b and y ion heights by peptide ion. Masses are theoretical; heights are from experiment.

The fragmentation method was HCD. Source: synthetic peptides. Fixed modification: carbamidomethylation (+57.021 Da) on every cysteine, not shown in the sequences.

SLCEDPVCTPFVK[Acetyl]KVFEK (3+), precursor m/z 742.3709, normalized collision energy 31
  147.113=200 = y1
  201.123=270 = b2
  276.155=40 = y2
  361.154=130 = b3
  423.224=110 = y3
  522.292=100 = y4
  582.345=230 = y9^2+
  632.869=30 = y10^2+
  650.387=180 = y5
  702.276=30 = b6
  712.884=240 = y11^2+
  762.418=130 = y12^2+
  810.945=1000 = y13^2+
  820.493=190 = y6
  868.458=260 = y14^2+
  919.561=50 = y7
  932.979=130 = y15^2+
  1012.995=200 = y16^2+
  1066.630=100 = y8
  1163.682=680 = y9
  1264.730=240 = y10
  1424.761=270 = y11
  1523.829=40 = y12

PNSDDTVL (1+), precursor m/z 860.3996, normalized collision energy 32
  212.103=770 = b2
  299.135=530 = b3
  414.162=770 = b4
  529.189=1000 = b5
  630.237=320 = b6
  729.305=240 = b7

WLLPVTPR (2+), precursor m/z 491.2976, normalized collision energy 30
  272.172=540 = y2
  285.174=160 = y5^2+
  300.171=460 = b2
  341.716=50 = y6^2+
  373.219=20 = y3
  413.255=50 = b3
  472.288=40 = y4
  569.341=1000 = y5
  682.425=480 = y6
  795.509=120 = y7